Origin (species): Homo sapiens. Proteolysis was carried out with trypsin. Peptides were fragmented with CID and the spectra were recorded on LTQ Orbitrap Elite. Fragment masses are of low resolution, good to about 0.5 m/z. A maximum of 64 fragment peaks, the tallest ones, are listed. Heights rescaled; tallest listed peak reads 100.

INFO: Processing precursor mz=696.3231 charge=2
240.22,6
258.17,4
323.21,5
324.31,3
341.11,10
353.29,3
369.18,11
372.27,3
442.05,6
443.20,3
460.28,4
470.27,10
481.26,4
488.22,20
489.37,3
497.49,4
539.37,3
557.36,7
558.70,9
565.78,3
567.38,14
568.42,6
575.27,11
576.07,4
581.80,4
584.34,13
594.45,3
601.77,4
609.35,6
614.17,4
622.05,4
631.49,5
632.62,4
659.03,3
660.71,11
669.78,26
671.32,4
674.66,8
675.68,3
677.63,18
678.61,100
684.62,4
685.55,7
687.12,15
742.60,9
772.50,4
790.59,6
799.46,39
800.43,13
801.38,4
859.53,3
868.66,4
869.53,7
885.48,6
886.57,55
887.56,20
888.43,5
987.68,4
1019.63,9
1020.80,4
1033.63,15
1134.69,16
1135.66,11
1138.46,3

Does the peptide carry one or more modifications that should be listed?
Yes, the peptide bears a heavy SILAC label on K13.

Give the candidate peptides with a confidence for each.
EQTFSGGTSQDTK(+6), high, 99%

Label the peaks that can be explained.
886.57: y9
799.46: y8
488.22: b4-H2O
887.56: y9 13C
1134.69: y11
1033.63: y10
567.38: y5-NH3
584.34: y5
800.43: y8 13C
1135.66: y11 13C
369.18: y3
575.27: b5-H2O
341.11: b3-H2O
742.60: y7
869.53: y9-NH3
685.55: y6
568.42: y5-NH3 13C
790.59: b8-H2O
240.22: b2-H2O
868.66: y9-H2O
258.17: b2
497.49: y4
1138.46: b11

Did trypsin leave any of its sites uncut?
Zero missed sites.

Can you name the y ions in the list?
y3, y4, y5, y6, y7, y8, y9, y10 and y11.

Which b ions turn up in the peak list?
b2 and b11.

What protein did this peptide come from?
Thyroid hormone receptor-associated protein 3 (THRAP3, Q9Y2W1), residues 203 to 215.